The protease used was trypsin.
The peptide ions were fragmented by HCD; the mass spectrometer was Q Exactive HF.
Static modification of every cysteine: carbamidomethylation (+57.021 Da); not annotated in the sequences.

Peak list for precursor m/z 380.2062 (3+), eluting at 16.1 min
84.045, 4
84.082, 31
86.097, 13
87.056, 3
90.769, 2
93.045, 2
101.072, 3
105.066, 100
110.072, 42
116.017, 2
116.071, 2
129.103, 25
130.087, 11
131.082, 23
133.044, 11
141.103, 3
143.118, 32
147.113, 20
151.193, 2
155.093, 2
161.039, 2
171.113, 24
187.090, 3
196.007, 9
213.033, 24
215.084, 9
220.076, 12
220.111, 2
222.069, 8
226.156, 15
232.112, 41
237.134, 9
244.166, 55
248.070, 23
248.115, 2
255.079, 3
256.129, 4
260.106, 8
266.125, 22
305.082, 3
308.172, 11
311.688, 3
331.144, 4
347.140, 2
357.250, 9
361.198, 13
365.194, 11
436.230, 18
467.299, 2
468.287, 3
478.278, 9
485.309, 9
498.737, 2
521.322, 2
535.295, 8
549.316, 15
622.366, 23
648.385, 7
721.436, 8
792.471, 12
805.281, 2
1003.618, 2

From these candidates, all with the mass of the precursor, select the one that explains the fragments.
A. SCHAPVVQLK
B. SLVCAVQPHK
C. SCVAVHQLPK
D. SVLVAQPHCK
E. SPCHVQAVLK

SCVAVHQLPK, listed as C. Count of matched b and y ions: 3 for A, 1 for B, 10 for C, 1 for D and 1 for E.

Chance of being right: 0.99
Assigned peaks:
84.05	Q-NH3 immonium
84.08	K-NH3 immonium
86.10	L/I immonium
101.07	Q immonium
110.07	H immonium
129.10	y1-H2O
130.09	y1-NH3
133.04	C(cam) immonium
147.11	y1
220.08	a2
226.16	y2-H2O
244.17	y2
248.07	b2
308.17	internal AVH
311.69	y5^2
331.14	internal CVA
347.14	b3
357.25	y3
365.19	internal VHQ
436.23	internal AVHQ
467.30	y4-H2O
468.29	y4-NH3
478.28	internal VHQL
485.31	y4
622.37	y5
721.44	y6
792.47	y7